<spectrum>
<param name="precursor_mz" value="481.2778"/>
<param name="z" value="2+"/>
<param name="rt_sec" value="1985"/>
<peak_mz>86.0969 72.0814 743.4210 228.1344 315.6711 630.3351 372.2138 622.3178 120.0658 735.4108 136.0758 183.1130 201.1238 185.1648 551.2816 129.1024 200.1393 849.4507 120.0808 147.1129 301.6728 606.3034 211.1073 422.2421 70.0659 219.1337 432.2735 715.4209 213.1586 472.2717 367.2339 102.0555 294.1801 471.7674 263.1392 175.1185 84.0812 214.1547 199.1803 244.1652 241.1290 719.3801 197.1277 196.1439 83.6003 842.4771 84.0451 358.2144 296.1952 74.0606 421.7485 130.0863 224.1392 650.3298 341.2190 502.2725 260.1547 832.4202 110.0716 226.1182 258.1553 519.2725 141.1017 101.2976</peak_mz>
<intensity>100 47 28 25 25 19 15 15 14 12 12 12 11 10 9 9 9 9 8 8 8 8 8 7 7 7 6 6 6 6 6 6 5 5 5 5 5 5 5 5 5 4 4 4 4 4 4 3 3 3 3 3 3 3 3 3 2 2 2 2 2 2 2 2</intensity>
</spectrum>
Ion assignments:
  120.0658 y(1)+
  219.1337 y(2)+
  258.1553 b(2)+
  502.2725 b(4)+
  630.3351 b(5)+
  315.6711 b(5)++
  743.4210 b(6)+
  372.2138 b(6)++
  842.4771 b(7)+
  421.7485 b(7)++
  102.0555 y(1)-H2O+
  201.1238 y(2)-H2O+
  422.2421 y(7)-NH3++
  241.1290 b(2)-NH3+
  74.0606 a(1)+
  715.4209 a(6)+
  472.2717 prec-H2O++
  185.1648 int LV-CO
  213.1586 int LV
  341.2190 int QLV
  70.0659 imm. P
  72.0814 imm. V
  84.0451 imm. Q-NH3
  86.0969 imm. L/I
  120.0808 imm. F
Leading candidate: TRPFQLVT (fairly confident)
PTMs: none; Theoretical neutral mass: 960.5393 Da; Mass error: +1.9 ppm; Matched intensity: 59%; Bond coverage: 5 of 7; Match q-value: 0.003; Source protein: S-(hydroxymethyl)glutathione dehydrogenase (PSYICH_LOCUS11903, A0A9P0CZV4); Protein positions: 305-312; Species: Psylliodes chrysocephalus; Precursor neutral mass: 960.541 Da; Order taken from the database: T1-R2, P3-F4

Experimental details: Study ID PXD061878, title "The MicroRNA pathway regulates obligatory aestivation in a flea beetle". organism=Psylliodes chrysocephalus. Recorded for this sample: material: whole body, adult females (pool of 4). Proteolytic enzyme: trypsin. Spectra from Q Exactive, fragmentation method HCD.